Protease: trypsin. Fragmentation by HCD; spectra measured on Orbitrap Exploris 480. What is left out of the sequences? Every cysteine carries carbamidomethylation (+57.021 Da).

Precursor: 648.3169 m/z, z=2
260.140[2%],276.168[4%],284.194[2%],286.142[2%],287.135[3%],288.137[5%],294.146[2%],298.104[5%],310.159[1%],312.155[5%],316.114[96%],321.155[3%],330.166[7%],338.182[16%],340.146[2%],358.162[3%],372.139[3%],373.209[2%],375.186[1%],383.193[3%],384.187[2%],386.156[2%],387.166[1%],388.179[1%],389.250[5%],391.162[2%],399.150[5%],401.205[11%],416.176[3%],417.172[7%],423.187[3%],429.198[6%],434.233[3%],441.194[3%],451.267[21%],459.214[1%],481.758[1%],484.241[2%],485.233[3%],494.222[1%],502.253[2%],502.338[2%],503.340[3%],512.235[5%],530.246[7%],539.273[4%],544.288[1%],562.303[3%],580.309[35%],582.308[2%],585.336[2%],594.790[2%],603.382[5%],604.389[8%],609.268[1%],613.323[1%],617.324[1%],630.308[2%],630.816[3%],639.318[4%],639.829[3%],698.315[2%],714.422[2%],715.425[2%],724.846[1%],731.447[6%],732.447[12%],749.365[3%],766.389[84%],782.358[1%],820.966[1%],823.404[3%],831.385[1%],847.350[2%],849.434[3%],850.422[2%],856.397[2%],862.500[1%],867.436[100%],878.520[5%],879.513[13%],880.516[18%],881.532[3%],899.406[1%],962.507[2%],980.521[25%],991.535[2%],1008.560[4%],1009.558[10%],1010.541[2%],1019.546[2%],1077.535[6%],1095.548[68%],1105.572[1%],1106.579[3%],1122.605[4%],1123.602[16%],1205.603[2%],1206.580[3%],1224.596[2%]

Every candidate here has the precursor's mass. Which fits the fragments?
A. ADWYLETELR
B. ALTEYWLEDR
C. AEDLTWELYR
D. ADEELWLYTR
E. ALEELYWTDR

C

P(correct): 0.99
Assigned peaks: y2 +YR (338.182), y3 +L (451.267), y4 +E (580.309), y5 +W (766.389), y6 +T (867.436), y7 +L (980.521), y8 +D (1095.548), y9 +E (1224.596), b3 +AED (316.114), b4 +L (429.198), b5 +T (530.246), y2-NH3 (321.155), y4-H2O (562.303), y5-NH3 (749.365), y5-NH3^2 (375.186), y6-H2O (849.434), y7-H2O (962.507), y7-H2O^2 (481.758), y8-H2O (1077.535), y8-H2O^2 (539.273), y9-H2O (1206.580), b3-H2O (298.104), b5-H2O (512.235), b6-H2O (698.315), a4 (401.205), a5 (502.253), p-H2O^2 (639.318), internal TW-CO (260.140), internal TW (288.137), internal DLT-H2O (312.155), internal DLT (330.166), internal EDL (358.162)
Likely also present: TANEFQTLLTR, 2+, precursor 647.34. Ions: y2 (276.168), b3 (287.135), y3 (389.250), b4 (416.176), y4 (502.338), y5 (603.382), y6 (731.447)